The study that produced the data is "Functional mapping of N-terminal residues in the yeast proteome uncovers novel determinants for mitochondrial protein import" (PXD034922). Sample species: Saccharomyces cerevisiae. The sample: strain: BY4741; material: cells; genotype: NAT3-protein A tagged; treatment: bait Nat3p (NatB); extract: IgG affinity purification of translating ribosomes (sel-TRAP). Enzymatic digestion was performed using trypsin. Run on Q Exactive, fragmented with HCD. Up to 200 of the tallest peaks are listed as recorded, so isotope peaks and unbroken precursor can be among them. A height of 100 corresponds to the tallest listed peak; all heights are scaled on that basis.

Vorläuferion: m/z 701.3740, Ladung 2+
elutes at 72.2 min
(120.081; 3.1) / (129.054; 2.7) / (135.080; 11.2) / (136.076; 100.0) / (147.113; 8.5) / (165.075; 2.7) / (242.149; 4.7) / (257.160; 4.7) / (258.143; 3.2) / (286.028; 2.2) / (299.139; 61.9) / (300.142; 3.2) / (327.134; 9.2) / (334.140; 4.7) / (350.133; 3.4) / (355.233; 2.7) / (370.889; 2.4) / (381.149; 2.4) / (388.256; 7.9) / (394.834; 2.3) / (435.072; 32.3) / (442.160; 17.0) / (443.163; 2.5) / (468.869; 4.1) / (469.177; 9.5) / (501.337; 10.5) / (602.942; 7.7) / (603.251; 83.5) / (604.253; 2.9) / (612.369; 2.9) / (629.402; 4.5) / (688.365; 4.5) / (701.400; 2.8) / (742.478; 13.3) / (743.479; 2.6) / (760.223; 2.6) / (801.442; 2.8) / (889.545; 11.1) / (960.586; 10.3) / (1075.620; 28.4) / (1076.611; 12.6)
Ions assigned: 136.076 (Y immonium), 299.139 (a2), 1075.620 (y9), 442.160 (b3), 742.478 (y6), 889.545 (y7), 501.337 (y4), 960.586 (y8), 327.134 (b2), 147.113 (y1), 388.256 (y3), 257.160 (y2-H2O), 242.149 (LQ internal), 334.140 (DAF internal), 629.402 (y5), 350.133 (YDA internal), 258.143 (y2-NH3), 300.142 (a2 isotope), 120.081 (F immonium), 612.369 (y5-NH3), 355.233 (LQL internal), 743.479 (y6 isotope), 443.163 (b3 isotope)
Top candidate: YYDAFLQLLQK
Match confidence: secure, 99%
Mods: none; Calculated mass: 1400.7340 Da; Matched intensity: 63%; Cleavages seen: 8 of 10; Residues the ladder does not order: L9-Q10